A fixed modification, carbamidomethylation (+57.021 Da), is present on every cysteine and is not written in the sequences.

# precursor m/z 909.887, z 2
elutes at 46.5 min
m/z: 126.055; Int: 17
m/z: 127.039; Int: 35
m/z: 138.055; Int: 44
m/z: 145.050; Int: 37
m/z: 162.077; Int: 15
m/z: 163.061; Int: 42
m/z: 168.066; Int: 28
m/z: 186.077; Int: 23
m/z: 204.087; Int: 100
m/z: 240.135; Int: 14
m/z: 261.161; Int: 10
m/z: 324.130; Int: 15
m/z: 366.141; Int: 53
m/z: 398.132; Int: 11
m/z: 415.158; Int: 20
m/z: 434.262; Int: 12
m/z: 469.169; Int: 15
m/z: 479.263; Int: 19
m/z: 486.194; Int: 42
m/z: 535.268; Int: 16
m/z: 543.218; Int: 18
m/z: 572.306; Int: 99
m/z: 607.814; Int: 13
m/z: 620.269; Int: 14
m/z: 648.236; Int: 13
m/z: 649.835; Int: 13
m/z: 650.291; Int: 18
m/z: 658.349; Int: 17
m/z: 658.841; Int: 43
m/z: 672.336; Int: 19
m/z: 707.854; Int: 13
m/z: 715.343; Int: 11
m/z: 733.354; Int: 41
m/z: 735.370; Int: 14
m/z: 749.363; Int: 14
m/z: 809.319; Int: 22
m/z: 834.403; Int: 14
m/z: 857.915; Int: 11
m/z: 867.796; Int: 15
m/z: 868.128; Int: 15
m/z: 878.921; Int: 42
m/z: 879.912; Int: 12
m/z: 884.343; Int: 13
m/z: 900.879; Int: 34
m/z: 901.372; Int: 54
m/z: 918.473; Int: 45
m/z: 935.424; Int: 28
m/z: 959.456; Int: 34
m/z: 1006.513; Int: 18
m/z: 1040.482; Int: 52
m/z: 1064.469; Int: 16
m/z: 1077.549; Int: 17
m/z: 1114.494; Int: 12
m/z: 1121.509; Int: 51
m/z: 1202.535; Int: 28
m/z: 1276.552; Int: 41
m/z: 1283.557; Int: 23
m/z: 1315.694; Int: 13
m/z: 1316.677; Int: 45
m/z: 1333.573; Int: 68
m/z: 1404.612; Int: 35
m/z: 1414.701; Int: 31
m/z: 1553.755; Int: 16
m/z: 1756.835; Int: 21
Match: GGDGQAGPDEGEVDSCLR
Probability correct: 0.90
Mods: only the fixed ones
Formula: C70H111N23O32S
Monoisotopic mass: 1817.7486 Da
Bonds covered: 8 of 17
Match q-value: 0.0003
Observed mass: 1817.759 Da
Termini: one end was not made by the enzyme
Residues the ladder does not order: G1-Q5, P8-D9, G11-E12, S15-R18
Peaks accounted for: {"b5-17": 398.132, "b5": 415.158, "b6-17": 469.169, "b6": 486.194, "y4": 535.268, "b7": 543.218, "y5": 650.291, "y6": 749.363, "b10": 884.343, "precursor-18^2": 900.879, "precursor-17^2": 901.372, "y8": 935.424, "y9": 1064.469, "y11": 1276.552, "y12": 1333.573, "y13": 1404.612}

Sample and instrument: The sample: organism: Mus musculus; material: brain; treatment: sialidase. Enzymatic digestion was performed using trypsin. Fragmentation: HCD; instrument: Orbitrap Fusion Lumos.